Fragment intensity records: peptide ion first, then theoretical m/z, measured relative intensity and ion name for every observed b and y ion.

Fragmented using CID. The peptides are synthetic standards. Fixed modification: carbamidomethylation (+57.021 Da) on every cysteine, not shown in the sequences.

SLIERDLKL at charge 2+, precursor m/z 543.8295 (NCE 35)
- mz=201.1234 rel=9 assignment=b2
- mz=260.1969 rel=13 assignment=y2
- mz=300.1792 rel=1 assignment=b5++
- mz=314.2074 rel=4 assignment=b3
- mz=322.7081 rel=1 assignment=y5++
- mz=357.6927 rel=1 assignment=b6++
- mz=373.2809 rel=49 assignment=y3
- mz=387.2294 rel=1 assignment=y6++
- mz=414.2347 rel=1 assignment=b7++
- mz=443.2500 rel=2 assignment=b4
- mz=443.7715 rel=20 assignment=y7++
- mz=478.2822 rel=12 assignment=b8++
- mz=500.3135 rel=3 assignment=y8++
- mz=599.3511 rel=2 assignment=b5
- mz=644.4090 rel=7 assignment=y5
- mz=714.3781 rel=100 assignment=b6
- mz=773.4516 rel=12 assignment=y6
- mz=827.4622 rel=53 assignment=b7
- mz=886.5356 rel=14 assignment=y7
- mz=955.5571 rel=4 assignment=b8

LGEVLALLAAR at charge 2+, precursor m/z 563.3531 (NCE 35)
- mz=171.1128 rel=3 assignment=b2
- mz=175.1190 rel=6 assignment=y1
- mz=246.1561 rel=38 assignment=y2
- mz=272.1843 rel=1 assignment=y5++
- mz=300.1554 rel=14 assignment=b3
- mz=317.1932 rel=85 assignment=y3
- mz=364.2449 rel=1 assignment=y7++
- mz=399.2238 rel=32 assignment=b4
- mz=430.2773 rel=70 assignment=y4
- mz=478.3004 rel=5 assignment=y9++
- mz=506.8111 rel=1 assignment=y10++
- mz=512.3079 rel=49 assignment=b5
- mz=543.3613 rel=60 assignment=y5
- mz=583.3450 rel=36 assignment=b6
- mz=614.3984 rel=100 assignment=y6
- mz=696.4291 rel=58 assignment=b7
- mz=727.4825 rel=71 assignment=y7
- mz=809.5131 rel=78 assignment=b8
- mz=826.5509 rel=20 assignment=y8
- mz=880.5502 rel=51 assignment=b9
- mz=951.5873 rel=13 assignment=b10
- mz=955.5935 rel=5 assignment=y9
- mz=1012.6149 rel=5 assignment=y10

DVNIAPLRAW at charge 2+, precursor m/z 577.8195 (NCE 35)
- mz=205.0972 rel=2 assignment=y1
- mz=215.1026 rel=3 assignment=b2
- mz=276.1343 rel=3 assignment=y2
- mz=321.6897 rel=1 assignment=y5++
- mz=329.1456 rel=25 assignment=b3
- mz=357.2083 rel=1 assignment=y6++
- mz=413.7503 rel=1 assignment=y7++
- mz=432.2354 rel=3 assignment=y3
- mz=440.2560 rel=1 assignment=b8++
- mz=442.2296 rel=45 assignment=b4
- mz=470.7718 rel=15 assignment=y8++
- mz=475.7745 rel=1 assignment=b9++
- mz=513.2667 rel=52 assignment=b5
- mz=520.3060 rel=1 assignment=y9++
- mz=545.3195 rel=1 assignment=y4
- mz=610.3195 rel=1 assignment=b6
- mz=642.3722 rel=96 assignment=y5
- mz=713.4093 rel=100 assignment=y6
- mz=723.4036 rel=2 assignment=b7
- mz=826.4934 rel=7 assignment=y7
- mz=879.5047 rel=6 assignment=b8
- mz=940.5363 rel=7 assignment=y8
- mz=950.5418 rel=6 assignment=b9

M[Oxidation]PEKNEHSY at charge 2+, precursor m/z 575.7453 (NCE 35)
- mz=182.0812 rel=6 assignment=y1
- mz=245.0954 rel=11 assignment=b2
- mz=268.1110 rel=1 assignment=y4++
- mz=269.1132 rel=16 assignment=y2
- mz=373.1629 rel=1 assignment=b6++
- mz=374.1380 rel=11 assignment=b3
- mz=389.1799 rel=5 assignment=y6++
- mz=406.1721 rel=16 assignment=y3
- mz=441.6924 rel=59 assignment=b7++
- mz=453.7012 rel=10 assignment=y7++
- mz=485.2084 rel=66 assignment=b8++
- mz=502.2276 rel=10 assignment=y8++
- mz=502.2330 rel=10 assignment=b4
- mz=535.2147 rel=100 assignment=y4
- mz=649.2576 rel=16 assignment=y5
- mz=777.3526 rel=11 assignment=y6
- mz=882.3774 rel=17 assignment=b7
- mz=906.3952 rel=9 assignment=y7
- mz=1003.4479 rel=6 assignment=y8

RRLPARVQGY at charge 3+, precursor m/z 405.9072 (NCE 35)
- mz=157.1084 rel=57 assignment=b2++
- mz=182.0812 rel=89 assignment=y1
- mz=213.6504 rel=26 assignment=b3++
- mz=239.1026 rel=62 assignment=y2
- mz=297.6954 rel=15 assignment=b5++
- mz=311.6690 rel=19 assignment=y5++
- mz=313.2095 rel=16 assignment=b2
- mz=367.1612 rel=100 assignment=y3
- mz=375.7459 rel=25 assignment=b6++
- mz=395.7140 rel=29 assignment=y7++
- mz=425.2801 rel=59 assignment=b7++
- mz=426.2935 rel=23 assignment=b3
- mz=452.2560 rel=5 assignment=y8++
- mz=489.3094 rel=16 assignment=b8++
- mz=517.8201 rel=8 assignment=b9++
- mz=530.3065 rel=7 assignment=y9++
- mz=594.3834 rel=2 assignment=b5
- mz=622.3307 rel=7 assignment=y5
- mz=693.3679 rel=7 assignment=y6
- mz=790.4206 rel=56 assignment=y7
- mz=903.5047 rel=13 assignment=y8
- mz=1034.6331 rel=1 assignment=b9

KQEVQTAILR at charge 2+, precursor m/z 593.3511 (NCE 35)
- mz=175.1190 rel=3 assignment=y1
- mz=257.1608 rel=6 assignment=b2
- mz=288.2030 rel=11 assignment=y2
- mz=307.1689 rel=1 assignment=b5++
- mz=351.2189 rel=4 assignment=y6++
- mz=386.2034 rel=5 assignment=b3
- mz=393.2112 rel=1 assignment=b7++
- mz=400.7531 rel=1 assignment=y7++
- mz=401.2871 rel=13 assignment=y3
- mz=449.7533 rel=1 assignment=b8++
- mz=465.2744 rel=1 assignment=y8++
- mz=472.3242 rel=14 assignment=y4
- mz=485.2718 rel=7 assignment=b4
- mz=506.2953 rel=1 assignment=b9++
- mz=529.3036 rel=11 assignment=y9++
- mz=573.3719 rel=31 assignment=y5
- mz=613.3304 rel=2 assignment=b5
- mz=701.4304 rel=52 assignment=y6
- mz=714.3781 rel=2 assignment=b6
- mz=785.4152 rel=4 assignment=b7
- mz=800.4988 rel=50 assignment=y7
- mz=898.4993 rel=8 assignment=b8
- mz=929.5414 rel=100 assignment=y8
- mz=1011.5833 rel=7 assignment=b9
- mz=1057.6000 rel=86 assignment=y9

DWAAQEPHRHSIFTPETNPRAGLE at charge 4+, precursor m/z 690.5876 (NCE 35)
- mz=261.1445 rel=1 assignment=y2
- mz=273.1557 rel=1 assignment=y5++
- mz=302.1135 rel=10 assignment=b2
- mz=318.1660 rel=1 assignment=y3
- mz=321.6821 rel=1 assignment=y6++
- mz=364.5054 rel=1 assignment=b9+++
- mz=373.1506 rel=3 assignment=b3
- mz=389.2031 rel=2 assignment=y4
- mz=439.2024 rel=1 assignment=b11+++
- mz=444.1878 rel=2 assignment=b4
- mz=493.7487 rel=1 assignment=y9++
- mz=545.3042 rel=4 assignment=y5
- mz=556.9495 rel=1 assignment=y15+++
- mz=572.2463 rel=1 assignment=b5
- mz=614.7839 rel=1 assignment=b10++
- mz=642.3569 rel=100 assignment=y6
- mz=658.3000 rel=2 assignment=b11++
- mz=666.3331 rel=1 assignment=y12++
- mz=668.6501 rel=2 assignment=b17+++
- mz=701.2889 rel=84 assignment=b6
- mz=714.8420 rel=2 assignment=b12++
- mz=756.3999 rel=19 assignment=y7
- mz=766.3912 rel=3 assignment=y14++
- mz=772.7208 rel=2 assignment=y20+++
- mz=788.3762 rel=9 assignment=b13++
- mz=814.7281 rel=62 assignment=b21+++
- mz=833.7353 rel=16 assignment=b22+++
- mz=834.9207 rel=13 assignment=y15++
- mz=838.9000 rel=27 assignment=b14++
- mz=857.4476 rel=14 assignment=y8
- mz=882.1053 rel=1 assignment=y23+++
- mz=887.4265 rel=2 assignment=b15++
- mz=935.4006 rel=1 assignment=b8
- mz=951.9478 rel=32 assignment=b16++
- mz=981.5007 rel=1 assignment=y17++
- mz=986.4902 rel=1 assignment=y9
- mz=1002.4716 rel=24 assignment=b17++
- mz=1030.0270 rel=1 assignment=y18++
- mz=1059.4930 rel=15 assignment=b18++
- mz=1083.5430 rel=1 assignment=y10
- mz=1091.5017 rel=1 assignment=b9
- mz=1094.5483 rel=1 assignment=y19++
- mz=1158.5776 rel=1 assignment=y20++
- mz=1184.5906 rel=1 assignment=y11
- mz=1194.0962 rel=1 assignment=y21++
- mz=1221.5885 rel=1 assignment=b21++
- mz=1228.5607 rel=1 assignment=b10
- mz=1229.6147 rel=1 assignment=y22++
- mz=1306.6412 rel=1 assignment=b23++
- mz=1315.5927 rel=1 assignment=b11
- mz=1331.6591 rel=1 assignment=y12
- mz=1428.6768 rel=1 assignment=b12
- mz=1444.7430 rel=1 assignment=y13
- mz=1575.7451 rel=1 assignment=b13
- mz=1676.7928 rel=1 assignment=b14